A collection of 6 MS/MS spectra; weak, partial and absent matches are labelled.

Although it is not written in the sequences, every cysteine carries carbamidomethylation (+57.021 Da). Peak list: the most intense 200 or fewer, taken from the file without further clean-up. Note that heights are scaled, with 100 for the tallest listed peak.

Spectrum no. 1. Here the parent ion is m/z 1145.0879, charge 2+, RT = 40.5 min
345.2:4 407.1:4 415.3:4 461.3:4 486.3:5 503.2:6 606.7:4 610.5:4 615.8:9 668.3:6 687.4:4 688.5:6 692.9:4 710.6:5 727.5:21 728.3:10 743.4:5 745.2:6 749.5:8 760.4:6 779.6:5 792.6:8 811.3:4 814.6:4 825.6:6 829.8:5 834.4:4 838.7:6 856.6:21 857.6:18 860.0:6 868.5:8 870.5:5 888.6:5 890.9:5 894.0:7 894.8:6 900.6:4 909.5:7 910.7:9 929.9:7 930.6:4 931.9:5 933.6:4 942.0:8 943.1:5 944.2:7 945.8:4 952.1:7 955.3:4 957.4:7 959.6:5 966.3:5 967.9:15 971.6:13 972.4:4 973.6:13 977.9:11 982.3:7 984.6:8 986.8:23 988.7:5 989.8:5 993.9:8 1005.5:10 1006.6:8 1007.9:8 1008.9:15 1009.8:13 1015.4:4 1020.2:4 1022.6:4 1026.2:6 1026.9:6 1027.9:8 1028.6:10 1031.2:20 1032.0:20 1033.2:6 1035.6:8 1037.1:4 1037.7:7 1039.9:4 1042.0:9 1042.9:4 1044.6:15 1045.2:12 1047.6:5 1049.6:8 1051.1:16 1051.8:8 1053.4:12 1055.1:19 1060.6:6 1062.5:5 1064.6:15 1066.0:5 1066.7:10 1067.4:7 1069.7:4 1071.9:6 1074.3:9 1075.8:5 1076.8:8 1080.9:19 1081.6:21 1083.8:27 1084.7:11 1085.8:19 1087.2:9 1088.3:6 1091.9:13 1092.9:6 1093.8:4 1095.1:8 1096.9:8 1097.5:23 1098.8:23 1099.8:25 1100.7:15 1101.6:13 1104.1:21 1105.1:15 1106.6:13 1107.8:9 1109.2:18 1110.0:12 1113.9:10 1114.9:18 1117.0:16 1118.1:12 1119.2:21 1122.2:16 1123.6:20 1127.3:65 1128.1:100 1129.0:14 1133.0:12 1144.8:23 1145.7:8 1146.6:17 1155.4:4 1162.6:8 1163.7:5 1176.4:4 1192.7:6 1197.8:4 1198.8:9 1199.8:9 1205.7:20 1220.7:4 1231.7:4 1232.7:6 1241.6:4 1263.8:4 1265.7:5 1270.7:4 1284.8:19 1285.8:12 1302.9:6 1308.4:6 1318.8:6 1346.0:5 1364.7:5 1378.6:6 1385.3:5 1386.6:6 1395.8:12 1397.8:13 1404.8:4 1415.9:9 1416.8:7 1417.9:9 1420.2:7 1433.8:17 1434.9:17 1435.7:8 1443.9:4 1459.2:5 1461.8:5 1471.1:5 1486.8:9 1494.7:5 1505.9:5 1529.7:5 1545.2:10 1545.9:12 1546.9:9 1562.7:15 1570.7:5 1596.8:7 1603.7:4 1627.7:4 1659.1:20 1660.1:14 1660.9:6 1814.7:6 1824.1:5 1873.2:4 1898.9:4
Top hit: SDDNAKNFISLLDEPNVAAKK
How sure: 0.99
Error: -1.6 ppm
Residues the ladder does not order: S1-D3, N4-A5, P15-K21
Ion assignments: 415.3: b4-NH3, 486.3: b5-NH3, 503.2: b5, 727.5: y7 or b7-H2O, 745.2: b7, 856.6: y8, 971.6: y9, 972.4: y9+i, 986.8: y18²⁺, 1005.5: b9, 1006.6: b9+i, 1066.7: y10-H2O, 1197.8: y11, 1205.7: b11, 1284.8: y12, 1285.8: y12+i, 1318.8: b12, 1397.8: y13, 1415.9: b13-H2O, 1433.8: b13, 1434.9: b13+i, 1562.7: b14, 1659.1: y15, 1660.1: y15+i

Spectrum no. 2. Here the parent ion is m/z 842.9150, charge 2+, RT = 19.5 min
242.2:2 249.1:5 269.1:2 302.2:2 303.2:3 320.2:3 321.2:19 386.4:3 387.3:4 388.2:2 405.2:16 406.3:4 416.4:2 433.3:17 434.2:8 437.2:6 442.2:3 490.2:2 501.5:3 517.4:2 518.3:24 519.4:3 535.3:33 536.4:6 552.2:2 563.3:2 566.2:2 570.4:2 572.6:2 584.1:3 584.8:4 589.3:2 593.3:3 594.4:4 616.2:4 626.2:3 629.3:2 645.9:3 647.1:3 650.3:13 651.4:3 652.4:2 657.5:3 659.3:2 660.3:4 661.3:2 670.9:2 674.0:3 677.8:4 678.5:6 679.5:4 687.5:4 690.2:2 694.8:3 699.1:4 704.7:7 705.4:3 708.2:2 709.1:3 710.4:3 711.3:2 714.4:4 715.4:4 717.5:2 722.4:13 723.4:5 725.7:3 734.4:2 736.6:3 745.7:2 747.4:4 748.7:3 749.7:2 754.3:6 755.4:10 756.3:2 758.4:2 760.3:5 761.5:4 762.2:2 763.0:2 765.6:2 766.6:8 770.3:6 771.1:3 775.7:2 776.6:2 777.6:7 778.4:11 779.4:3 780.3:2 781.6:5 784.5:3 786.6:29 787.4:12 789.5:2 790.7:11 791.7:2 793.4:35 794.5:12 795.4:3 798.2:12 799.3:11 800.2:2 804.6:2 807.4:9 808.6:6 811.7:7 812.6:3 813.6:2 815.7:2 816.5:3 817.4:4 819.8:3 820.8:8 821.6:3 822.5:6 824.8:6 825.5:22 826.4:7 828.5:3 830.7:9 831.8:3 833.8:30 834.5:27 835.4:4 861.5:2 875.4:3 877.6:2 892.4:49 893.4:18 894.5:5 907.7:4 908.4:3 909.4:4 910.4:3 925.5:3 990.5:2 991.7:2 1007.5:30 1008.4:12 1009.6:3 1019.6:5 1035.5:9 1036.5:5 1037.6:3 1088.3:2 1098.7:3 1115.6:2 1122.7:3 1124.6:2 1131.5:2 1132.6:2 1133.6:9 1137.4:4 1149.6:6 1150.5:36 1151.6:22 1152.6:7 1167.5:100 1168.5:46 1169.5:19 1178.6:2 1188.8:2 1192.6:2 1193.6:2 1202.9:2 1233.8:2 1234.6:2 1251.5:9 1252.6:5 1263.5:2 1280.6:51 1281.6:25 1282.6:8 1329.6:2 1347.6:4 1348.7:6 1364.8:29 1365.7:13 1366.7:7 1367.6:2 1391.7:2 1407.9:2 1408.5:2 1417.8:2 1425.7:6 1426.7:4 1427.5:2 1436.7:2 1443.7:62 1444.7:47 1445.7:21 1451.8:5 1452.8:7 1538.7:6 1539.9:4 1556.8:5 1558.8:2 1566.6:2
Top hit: unknown

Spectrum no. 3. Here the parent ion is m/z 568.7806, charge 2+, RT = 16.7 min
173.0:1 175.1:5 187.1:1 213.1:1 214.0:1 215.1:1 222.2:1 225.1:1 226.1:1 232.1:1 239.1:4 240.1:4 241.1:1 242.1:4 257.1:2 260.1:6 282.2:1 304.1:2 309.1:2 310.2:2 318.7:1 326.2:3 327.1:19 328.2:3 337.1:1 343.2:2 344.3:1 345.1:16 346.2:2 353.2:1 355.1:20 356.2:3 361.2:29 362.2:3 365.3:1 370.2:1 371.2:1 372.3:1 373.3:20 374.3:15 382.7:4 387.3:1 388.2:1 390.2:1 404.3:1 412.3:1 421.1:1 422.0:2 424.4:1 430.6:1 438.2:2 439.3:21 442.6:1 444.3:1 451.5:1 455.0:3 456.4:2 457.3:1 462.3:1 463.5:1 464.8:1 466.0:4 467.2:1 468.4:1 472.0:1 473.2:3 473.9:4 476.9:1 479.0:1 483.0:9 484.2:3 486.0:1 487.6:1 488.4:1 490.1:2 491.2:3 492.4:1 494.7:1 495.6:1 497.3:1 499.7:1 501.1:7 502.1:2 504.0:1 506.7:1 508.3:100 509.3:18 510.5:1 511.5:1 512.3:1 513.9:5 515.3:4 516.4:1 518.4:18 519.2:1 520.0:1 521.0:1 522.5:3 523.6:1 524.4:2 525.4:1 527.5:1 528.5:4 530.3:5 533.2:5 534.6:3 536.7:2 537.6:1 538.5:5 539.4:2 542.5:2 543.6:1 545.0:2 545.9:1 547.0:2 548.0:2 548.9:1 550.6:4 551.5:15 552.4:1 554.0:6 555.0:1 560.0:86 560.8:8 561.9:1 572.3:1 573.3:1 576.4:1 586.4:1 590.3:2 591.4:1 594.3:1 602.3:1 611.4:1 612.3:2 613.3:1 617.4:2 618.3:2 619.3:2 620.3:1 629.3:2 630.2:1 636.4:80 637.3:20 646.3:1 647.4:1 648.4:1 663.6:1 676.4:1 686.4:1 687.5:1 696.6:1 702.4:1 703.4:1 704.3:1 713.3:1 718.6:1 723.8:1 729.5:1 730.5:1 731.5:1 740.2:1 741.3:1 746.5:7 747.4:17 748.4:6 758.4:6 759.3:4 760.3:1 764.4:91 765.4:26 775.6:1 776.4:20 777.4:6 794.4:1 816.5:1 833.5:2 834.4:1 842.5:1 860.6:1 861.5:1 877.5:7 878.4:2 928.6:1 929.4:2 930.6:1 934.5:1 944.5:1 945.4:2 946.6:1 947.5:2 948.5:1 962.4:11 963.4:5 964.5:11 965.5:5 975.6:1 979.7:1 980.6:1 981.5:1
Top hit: no confident match

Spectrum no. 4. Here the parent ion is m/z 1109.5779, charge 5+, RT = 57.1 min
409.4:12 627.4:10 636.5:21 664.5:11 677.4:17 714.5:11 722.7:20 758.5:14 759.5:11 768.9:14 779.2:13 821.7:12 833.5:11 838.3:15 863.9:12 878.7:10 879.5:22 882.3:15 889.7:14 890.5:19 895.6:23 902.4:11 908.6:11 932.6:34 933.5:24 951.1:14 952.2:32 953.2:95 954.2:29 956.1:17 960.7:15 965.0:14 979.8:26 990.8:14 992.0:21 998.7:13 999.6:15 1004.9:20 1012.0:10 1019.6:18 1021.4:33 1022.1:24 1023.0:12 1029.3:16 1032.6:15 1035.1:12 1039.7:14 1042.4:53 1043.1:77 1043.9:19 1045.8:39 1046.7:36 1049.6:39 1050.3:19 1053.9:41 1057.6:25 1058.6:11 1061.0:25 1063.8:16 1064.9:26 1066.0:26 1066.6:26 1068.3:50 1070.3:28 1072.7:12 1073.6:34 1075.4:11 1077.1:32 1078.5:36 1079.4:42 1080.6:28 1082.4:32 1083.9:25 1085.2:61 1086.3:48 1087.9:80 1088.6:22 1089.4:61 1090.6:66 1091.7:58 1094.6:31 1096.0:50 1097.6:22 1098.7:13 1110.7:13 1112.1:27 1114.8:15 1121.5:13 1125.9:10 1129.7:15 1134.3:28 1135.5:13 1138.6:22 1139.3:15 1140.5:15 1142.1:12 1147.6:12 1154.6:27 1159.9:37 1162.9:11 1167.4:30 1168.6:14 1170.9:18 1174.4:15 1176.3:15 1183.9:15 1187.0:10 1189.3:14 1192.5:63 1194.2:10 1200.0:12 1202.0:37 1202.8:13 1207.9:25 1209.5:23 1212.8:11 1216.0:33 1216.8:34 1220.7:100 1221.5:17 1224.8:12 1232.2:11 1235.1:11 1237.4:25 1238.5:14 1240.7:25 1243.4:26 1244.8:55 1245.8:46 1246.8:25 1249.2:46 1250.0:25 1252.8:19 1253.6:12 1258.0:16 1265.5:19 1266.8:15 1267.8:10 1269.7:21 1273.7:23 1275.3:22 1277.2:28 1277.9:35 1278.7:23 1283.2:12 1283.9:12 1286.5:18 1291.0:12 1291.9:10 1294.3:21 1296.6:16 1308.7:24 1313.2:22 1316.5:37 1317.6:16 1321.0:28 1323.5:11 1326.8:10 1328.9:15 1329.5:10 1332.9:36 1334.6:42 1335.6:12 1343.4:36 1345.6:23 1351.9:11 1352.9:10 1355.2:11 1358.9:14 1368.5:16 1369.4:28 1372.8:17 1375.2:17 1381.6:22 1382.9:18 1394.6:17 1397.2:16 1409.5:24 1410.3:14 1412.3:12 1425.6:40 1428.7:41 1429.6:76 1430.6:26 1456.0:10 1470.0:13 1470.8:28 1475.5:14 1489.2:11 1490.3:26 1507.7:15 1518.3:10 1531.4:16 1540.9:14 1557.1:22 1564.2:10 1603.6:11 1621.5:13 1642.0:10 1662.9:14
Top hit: unidentified

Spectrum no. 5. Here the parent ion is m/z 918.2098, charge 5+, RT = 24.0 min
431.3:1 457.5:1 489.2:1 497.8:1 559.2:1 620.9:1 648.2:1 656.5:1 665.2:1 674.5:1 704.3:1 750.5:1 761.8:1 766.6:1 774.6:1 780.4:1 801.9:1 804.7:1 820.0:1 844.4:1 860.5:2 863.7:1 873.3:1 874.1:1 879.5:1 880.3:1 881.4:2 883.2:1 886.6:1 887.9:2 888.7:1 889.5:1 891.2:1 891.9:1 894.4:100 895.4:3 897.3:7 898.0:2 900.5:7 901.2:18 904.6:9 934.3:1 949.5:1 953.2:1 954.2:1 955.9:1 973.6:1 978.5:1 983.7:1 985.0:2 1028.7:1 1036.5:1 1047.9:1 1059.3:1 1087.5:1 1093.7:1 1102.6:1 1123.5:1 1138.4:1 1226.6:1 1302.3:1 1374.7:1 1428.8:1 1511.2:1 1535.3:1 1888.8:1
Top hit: no reliable match

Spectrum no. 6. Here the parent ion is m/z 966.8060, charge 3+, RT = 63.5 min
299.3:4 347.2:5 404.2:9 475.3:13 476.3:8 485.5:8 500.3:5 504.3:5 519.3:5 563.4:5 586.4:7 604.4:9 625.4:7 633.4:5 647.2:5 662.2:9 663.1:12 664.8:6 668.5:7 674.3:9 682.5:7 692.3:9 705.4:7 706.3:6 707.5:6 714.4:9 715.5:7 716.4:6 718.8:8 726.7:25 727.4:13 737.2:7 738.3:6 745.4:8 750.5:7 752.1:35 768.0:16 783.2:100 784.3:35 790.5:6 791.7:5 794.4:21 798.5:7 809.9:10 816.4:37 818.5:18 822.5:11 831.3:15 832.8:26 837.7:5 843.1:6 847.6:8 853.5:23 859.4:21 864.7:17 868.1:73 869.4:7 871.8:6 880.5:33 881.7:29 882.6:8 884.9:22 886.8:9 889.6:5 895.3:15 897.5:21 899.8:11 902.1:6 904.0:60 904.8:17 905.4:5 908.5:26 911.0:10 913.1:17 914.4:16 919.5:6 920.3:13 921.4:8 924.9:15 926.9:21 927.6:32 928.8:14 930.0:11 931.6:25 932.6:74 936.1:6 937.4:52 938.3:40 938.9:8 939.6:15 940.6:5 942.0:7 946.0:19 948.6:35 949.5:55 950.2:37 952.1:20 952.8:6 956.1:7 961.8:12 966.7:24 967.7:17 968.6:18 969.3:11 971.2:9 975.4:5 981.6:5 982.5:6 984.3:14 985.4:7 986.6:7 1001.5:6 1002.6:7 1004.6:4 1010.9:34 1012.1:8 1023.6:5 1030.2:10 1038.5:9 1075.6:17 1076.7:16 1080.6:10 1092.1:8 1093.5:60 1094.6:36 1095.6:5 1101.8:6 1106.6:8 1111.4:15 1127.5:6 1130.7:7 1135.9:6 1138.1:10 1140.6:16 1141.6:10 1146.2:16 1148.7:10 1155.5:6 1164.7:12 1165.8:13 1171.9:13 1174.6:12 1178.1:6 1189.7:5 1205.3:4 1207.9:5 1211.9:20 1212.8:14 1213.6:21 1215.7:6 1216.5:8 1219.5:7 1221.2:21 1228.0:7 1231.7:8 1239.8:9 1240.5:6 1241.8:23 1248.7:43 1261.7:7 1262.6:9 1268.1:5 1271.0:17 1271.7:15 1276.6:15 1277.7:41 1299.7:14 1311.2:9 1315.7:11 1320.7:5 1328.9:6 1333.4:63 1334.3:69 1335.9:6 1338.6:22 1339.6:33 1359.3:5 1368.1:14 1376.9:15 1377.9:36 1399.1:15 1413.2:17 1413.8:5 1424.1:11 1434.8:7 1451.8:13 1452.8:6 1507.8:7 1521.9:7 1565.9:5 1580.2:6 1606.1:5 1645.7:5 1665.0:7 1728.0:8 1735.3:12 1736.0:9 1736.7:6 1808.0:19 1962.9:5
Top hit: GYKVDM(ox)SEVHNMQKSIDSSLSAINTK
How sure: 0.60
Ion assignments: 475.3: y4, 563.4: b5, 633.4: y6, 692.3: b6-H2O, 920.3: y9, 921.4: y9+i, 932.6: b16²⁺, 937.4: y17²⁺, 1130.7: y11-H2O, 1148.7: y11, 1276.6: b11, 1339.6: y24²⁺, 1376.9: b25²⁺

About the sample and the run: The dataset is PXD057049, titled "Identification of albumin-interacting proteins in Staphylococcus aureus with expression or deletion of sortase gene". Sample origin: Staphylococcus aureus. The study examines how Staphylococcus aureus forms biofilms in vivo, where albumin is a major matrix component. Proteins from wild-type and sortase A (srtA) deletion mutant cell extracts were pulled down with albumin-conjugated beads, in triplicate, to find cell wall proteins that bind albumin. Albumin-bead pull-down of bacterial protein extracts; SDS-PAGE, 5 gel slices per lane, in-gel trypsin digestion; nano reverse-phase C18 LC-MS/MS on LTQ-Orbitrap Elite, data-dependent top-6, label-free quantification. Sample details: genotype: srtA deletion; treatment: albumin bait; extract: albumin pull-down. Proteins were digested with trypsin. Spectra were recorded on LTQ Orbitrap Elite using CID fragmentation. Fragment tolerance: 0.5 m/z.